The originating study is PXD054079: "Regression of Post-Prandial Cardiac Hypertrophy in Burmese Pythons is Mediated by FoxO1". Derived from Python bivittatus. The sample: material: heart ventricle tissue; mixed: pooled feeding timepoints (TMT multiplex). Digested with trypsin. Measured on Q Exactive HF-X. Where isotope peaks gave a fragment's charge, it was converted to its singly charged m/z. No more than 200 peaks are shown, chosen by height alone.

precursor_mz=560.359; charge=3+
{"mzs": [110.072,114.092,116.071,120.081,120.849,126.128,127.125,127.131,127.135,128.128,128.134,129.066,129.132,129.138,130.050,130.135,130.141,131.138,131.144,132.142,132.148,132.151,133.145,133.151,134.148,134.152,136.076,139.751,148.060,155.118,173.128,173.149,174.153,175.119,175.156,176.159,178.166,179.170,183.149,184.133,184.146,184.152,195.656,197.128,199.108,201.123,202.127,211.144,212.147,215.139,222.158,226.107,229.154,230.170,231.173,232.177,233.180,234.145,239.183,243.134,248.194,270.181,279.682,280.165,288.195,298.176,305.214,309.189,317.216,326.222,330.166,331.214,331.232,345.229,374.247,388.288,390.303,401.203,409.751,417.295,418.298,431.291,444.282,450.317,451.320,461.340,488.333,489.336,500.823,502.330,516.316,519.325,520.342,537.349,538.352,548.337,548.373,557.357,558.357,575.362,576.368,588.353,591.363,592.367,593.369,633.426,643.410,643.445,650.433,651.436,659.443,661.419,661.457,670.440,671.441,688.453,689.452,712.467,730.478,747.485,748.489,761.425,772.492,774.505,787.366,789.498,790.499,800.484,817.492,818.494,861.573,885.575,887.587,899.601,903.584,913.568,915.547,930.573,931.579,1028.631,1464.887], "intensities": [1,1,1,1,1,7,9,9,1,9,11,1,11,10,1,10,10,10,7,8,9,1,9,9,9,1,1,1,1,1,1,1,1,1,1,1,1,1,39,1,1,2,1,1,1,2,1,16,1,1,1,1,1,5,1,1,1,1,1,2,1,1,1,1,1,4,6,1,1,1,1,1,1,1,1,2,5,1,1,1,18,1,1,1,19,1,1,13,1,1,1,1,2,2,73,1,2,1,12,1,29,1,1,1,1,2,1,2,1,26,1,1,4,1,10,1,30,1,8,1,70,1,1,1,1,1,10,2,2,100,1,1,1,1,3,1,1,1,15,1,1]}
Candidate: [TMTpro]-IASLEIPLSK[TMTpro] [near certain, 99%]
Mods: a TMTpro tag on the N-terminus and a TMTpro tag on K10
Explained intensity: 94%
Bond coverage: 9 of 9
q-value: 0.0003
Protein: Titin (TTN, A0A9F5I8Y1)
Species: Python bivittatus
Precursor neutral mass: 1678.055 Da
Explained peaks:
reporter	126.13
reporter	127.13
reporter	127.13
reporter	127.14
reporter	128.13
reporter	128.13
reporter	129.13
reporter	129.14
reporter	130.14
reporter	130.14
reporter	131.14
reporter	131.14
reporter	132.14
reporter	132.15
reporter	132.15
reporter	133.15
reporter	133.15
reporter	134.15
reporter	134.15
internal SL-CO	173.13
internal IP-CO	183.15
internal IP-CO iso1	184.15
internal SL	201.12
internal SL iso1	202.13
internal IP	211.14
internal IP iso1	212.15
internal LE-CO	215.14
internal LE	243.13
internal PLS-H2O	280.17
internal PLS	298.18
cleaved tag	305.21
y3-H2O^2	317.22
y3^2	326.22
internal SLE	330.17
a1	390.30
internal ASLE	401.20
b1	418.30
y5^2	431.29
y1	451.32
a2	461.34
b2	489.34
y2-H2O	520.34
y2	538.35
a3	548.37
b3-H2O	558.36
b3	576.37
y3-H2O	633.43
y3	651.44
a4	661.46
b4-H2O	671.44
b4	689.45
y4-H2O	730.48
y4	748.49
a5	790.50
b5-H2O	800.48
b5	818.49
y5	861.57
a6	903.58
b6-H2O	913.57
b6	931.58
b7	1028.63